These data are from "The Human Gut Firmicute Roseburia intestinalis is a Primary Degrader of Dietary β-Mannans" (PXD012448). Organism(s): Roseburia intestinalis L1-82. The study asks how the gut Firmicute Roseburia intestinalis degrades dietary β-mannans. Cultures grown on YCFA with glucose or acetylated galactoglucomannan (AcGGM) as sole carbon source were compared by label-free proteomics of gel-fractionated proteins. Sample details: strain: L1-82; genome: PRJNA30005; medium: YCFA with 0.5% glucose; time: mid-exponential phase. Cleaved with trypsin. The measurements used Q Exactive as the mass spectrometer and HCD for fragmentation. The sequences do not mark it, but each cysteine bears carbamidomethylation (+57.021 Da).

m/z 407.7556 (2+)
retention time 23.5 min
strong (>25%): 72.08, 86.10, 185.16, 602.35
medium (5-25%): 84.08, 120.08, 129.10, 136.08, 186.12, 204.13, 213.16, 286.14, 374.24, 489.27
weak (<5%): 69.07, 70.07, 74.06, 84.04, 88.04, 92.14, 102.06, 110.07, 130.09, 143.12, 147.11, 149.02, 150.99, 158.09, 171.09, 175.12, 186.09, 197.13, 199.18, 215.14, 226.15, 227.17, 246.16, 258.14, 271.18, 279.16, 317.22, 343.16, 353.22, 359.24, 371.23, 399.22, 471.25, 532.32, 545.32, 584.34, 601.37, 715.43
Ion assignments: y1 = 147.11, y2 = 204.13, y3 = 317.22, y4 = 374.24, y5 = 489.27, y6 = 602.35, y7 = 715.43, b2 = 213.16, y1-H2O = 129.10, y1-NH3 = 130.09, y2-H2O = 186.12, a2 = 185.16, int. IL-CO = 199.18, int. IL = 227.17, int. LN(+0.98)G = 286.14, int. N(+0.98)GLG = 343.16, int. ILN(+0.98)G = 399.22, V immonium = 72.08, K-NH3 immonium = 84.08, L/I immonium = 86.10
Assignment: VILN(+0.98)GLGK (confidence 0.99)
Modified residues: deamidation on N4
Monoisotopic mass: 813.4960 Da
Matched intensity: 81%
Cleavages seen: 7 of 7
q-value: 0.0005
Organism: Roseburia intestinalis
Residues the ladder does not order: none